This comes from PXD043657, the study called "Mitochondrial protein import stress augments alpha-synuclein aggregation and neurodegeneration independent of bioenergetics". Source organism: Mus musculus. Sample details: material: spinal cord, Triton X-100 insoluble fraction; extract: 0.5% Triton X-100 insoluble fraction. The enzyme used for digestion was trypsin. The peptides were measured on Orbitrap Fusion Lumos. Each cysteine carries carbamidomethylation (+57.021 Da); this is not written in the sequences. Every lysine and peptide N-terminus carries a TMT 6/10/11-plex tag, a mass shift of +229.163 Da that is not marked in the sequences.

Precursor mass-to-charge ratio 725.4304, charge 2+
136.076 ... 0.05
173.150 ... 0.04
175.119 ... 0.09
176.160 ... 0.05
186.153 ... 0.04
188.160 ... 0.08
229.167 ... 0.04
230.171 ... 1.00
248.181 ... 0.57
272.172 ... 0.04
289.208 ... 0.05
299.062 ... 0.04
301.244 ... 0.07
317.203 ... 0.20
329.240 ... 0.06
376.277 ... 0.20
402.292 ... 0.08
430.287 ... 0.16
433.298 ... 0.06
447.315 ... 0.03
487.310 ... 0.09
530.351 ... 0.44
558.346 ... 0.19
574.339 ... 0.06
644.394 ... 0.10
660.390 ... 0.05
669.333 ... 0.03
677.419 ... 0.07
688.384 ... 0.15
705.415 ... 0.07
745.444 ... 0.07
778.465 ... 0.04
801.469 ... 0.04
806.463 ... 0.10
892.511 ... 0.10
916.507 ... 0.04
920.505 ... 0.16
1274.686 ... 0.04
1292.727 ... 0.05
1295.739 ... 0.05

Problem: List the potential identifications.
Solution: SLQFTNPGK (confidence 99%)

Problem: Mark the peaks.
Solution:
230.171: tag ion
530.351: y_3
317.203: b_1
376.277: y_1
558.346: b_3
920.505: b_6
430.287: b_2
688.384: b_4-NH3
806.463: b_5
644.394: y_4
892.511: y_6
402.292: a_2
745.444: y_5
677.419: a_4
705.415: b_4
433.298: y_2
289.208: a_1
778.465: a_5

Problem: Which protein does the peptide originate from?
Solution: ARL14 effector protein (Arl14ep, Q8BIX3), residues 150 to 158.

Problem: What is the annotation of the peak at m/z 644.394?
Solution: m/z 644.394 is labelled y_4, which refers to the last 4 residues (NPGK), charge 1+.

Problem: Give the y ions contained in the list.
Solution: y1, y2, y3, y4, y5 and y6.

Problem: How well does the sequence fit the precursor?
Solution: The calculated m/z equals 725.4269; accordingly, the error equals +4.8 ppm.